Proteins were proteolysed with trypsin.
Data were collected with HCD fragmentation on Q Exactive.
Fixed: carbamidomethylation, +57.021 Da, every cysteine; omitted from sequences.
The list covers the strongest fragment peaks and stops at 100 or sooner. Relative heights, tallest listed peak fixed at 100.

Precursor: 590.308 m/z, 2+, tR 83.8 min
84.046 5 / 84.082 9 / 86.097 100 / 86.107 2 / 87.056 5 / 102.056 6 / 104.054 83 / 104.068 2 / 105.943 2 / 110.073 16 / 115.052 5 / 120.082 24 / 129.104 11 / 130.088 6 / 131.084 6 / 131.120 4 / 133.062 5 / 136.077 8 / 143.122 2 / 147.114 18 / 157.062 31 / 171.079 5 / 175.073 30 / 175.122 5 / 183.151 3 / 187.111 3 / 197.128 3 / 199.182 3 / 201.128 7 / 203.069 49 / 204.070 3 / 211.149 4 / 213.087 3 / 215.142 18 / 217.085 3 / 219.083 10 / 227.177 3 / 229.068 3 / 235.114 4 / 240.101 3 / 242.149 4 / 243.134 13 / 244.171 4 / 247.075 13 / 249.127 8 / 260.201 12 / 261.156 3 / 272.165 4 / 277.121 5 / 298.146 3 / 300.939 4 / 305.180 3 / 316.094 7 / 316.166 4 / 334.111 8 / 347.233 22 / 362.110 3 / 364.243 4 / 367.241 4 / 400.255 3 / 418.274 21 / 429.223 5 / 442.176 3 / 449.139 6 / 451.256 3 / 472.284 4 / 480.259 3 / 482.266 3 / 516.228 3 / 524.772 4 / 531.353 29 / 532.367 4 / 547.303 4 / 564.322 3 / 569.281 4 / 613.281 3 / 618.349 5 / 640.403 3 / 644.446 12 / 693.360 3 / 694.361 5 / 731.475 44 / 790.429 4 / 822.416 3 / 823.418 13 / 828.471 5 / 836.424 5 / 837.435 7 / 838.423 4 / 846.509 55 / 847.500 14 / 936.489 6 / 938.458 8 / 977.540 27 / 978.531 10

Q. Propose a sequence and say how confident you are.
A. SDMDSILASLK
Reliability: 0.99

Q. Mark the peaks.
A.
m/z 86.097: immonium L/I
m/z 104.054: immonium M
m/z 846.509: y8
m/z 203.069: b2
m/z 731.475: y7
m/z 175.073: a2
m/z 531.353: y5
m/z 977.540: y9
m/z 347.233: y3
m/z 418.274: y4
m/z 147.114: y1
m/z 644.446: y6
m/z 260.201: y2
m/z 129.104: y1-H2O
m/z 84.082: immonium K-NH3
m/z 334.111: b3
m/z 201.128: SI internal
m/z 130.088: y1-NH3
m/z 449.139: b4
m/z 272.165: LAS internal
m/z 400.255: y4-H2O
m/z 204.070: b2 M+1
m/z 227.177: IL internal
m/z 199.182: IL-CO internal

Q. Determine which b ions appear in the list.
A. b2, b3 and b4.

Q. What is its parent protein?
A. Trifunctional enzyme subunit alpha, mitochondrial (HADHA, P40939), residues 650 to 660.

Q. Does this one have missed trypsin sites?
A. Count: 0.

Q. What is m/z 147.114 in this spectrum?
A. m/z 147.114 represents y1, namely the last residue (K), charge 1+.